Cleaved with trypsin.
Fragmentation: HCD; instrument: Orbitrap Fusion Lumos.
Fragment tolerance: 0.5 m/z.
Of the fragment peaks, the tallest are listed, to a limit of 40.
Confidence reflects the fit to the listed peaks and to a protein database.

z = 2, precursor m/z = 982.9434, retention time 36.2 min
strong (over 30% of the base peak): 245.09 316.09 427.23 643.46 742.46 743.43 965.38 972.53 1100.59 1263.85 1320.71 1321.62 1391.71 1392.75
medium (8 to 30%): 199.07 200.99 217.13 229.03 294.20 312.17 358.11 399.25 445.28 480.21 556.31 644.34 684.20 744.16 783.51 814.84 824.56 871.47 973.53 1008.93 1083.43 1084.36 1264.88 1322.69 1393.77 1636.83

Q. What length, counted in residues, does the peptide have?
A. Peptide length = 17 residues.

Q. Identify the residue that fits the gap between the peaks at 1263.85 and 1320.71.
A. Observed difference: 56.86. Matching residue: glycine (G). Residue mass: 57.02.

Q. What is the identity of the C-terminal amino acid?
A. K, that is, lysine.

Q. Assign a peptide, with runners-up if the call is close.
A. ESLDEAGYQTEVYDAFK (confidence 0.99)

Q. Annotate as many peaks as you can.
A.
199.07	b2-H2O
217.13	b2
294.20	y2
312.17	b3-H2O
427.23	b4-H2O
445.28	b4
480.21	y4
556.31	b5-H2O
643.46	y5
644.34	y5 M+1
742.46	y6
871.47	y7
972.53	y8
973.53	y8 M+1
1100.59	y9
1263.85	y10
1264.88	y10 M+1
1320.71	y11
1321.62	y11 M+1
1322.69	b12
1391.71	y12
1392.75	y12 M+1